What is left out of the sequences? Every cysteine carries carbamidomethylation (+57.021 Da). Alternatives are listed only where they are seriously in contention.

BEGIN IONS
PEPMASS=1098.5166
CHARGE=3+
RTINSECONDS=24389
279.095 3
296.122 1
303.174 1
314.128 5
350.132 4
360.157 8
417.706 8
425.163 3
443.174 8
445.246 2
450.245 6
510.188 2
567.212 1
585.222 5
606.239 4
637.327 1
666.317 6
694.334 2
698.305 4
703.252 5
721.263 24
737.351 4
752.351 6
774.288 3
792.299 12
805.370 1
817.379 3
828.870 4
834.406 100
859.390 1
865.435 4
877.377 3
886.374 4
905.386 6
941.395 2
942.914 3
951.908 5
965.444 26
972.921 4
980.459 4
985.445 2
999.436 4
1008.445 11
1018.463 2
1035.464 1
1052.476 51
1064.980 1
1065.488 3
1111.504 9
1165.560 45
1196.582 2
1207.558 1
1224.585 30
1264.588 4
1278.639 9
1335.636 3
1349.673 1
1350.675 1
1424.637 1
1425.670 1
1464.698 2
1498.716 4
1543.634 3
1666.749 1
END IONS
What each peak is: {"279.095": "int(YD)", "303.174": "y2", "350.132": "int(YDA)", "360.157": "b3", "417.706": "y7 2+", "443.174": "int(PDTE)", "445.246": "int(IISM)", "450.245": "y3", "606.239": "int(PDTEY)", "666.317": "y5", "721.263": "int(PDTEYD)", "737.351": "y6", "817.379": "y7-NH3", "834.406": "y7", "941.395": "b8", "965.444": "y8", "972.921": "b17 2+", "999.436": "b18-H2O 2+", "1008.445": "b18 2+", "1035.464": "y18 2+", "1052.476": "y9", "1064.980": "b19 2+", "1065.488": "b19 2+ 13C", "1111.504": "b10", "1165.560": "y10", "1196.582": "a11", "1224.585": "b11", "1278.639": "y11", "1349.673": "y12", "1350.675": "y12 13C", "1464.698": "y13", "1666.749": "b15"}
Putative peptide: LMDIDSEHLGIPDTEYDAIISMPASEFQR (0.99)
Modified residues: none
Mass error: +0.4 ppm
Share of listed intensity explained: 78%
Protein: DNA sliding clamp PCNA (TRIADDRAFT_50695, B3S4Q9)
Residues: 118-146
Measured neutral mass: 3292.528 Da

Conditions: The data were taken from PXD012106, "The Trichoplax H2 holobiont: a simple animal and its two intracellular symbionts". The sample was taken from Trichoplax sp. H2. Sample conditions: material: whole animals. Digestion was done with trypsin. Instrument = Q Exactive; fragmentation = HCD.